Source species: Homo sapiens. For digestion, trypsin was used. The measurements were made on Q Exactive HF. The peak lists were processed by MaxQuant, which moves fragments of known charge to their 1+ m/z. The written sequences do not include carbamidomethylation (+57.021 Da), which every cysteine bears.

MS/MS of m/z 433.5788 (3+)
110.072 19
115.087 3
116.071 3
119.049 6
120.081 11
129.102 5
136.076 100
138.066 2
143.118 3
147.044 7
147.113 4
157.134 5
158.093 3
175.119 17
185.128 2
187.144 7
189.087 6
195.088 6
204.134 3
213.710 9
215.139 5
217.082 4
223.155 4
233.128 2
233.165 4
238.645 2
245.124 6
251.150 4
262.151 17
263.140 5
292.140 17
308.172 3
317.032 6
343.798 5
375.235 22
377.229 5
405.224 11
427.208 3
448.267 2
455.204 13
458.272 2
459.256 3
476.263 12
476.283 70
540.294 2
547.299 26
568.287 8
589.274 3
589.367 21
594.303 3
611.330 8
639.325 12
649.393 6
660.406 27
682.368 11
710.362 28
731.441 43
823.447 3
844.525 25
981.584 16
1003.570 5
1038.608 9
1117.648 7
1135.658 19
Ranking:
#1 YPGHLAAITLSR: 99%
Modifications: none | Elemental formula: C59H95N17O16 | Precursor mass error: +0.2 ppm | Intensity explained: 85% | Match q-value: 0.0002 | Taxon: Homo sapiens | Precursor neutral mass: 1297.715 Da | Order not fixed by the main ion series: none
Matched peaks:
m/z 110.072: immonium H
m/z 136.076: immonium Y
m/z 157.134: LA-28 internal
m/z 158.093: y1-17
m/z 175.119: y1
m/z 185.128: LA internal
m/z 187.144: IT-28 internal
m/z 195.088: GH internal
m/z 215.139: IT internal
m/z 223.155: HL-28 internal
m/z 233.128: a2
m/z 238.645: y4^2
m/z 245.124: y2-17
m/z 251.150: HL internal
m/z 262.151: y2
m/z 292.140: PGH internal
m/z 308.172: GHL internal
m/z 375.235: y3
m/z 405.224: PGHL internal
m/z 427.208: a4
m/z 455.204: b4
m/z 458.272: y4-18
m/z 459.256: y4-17
m/z 476.263: PGHLA internal
m/z 476.283: y4
m/z 540.294: a5
m/z 547.299: PGHLAA internal
m/z 568.287: b5
m/z 589.367: y5
m/z 611.330: a6
m/z 639.325: b6
m/z 660.406: y6
m/z 682.368: a7
m/z 710.362: b7
m/z 731.441: y7
m/z 823.447: b8
m/z 844.525: y8
m/z 981.584: y9
m/z 1038.608: y10
m/z 1117.648: y11-18
m/z 1135.658: y11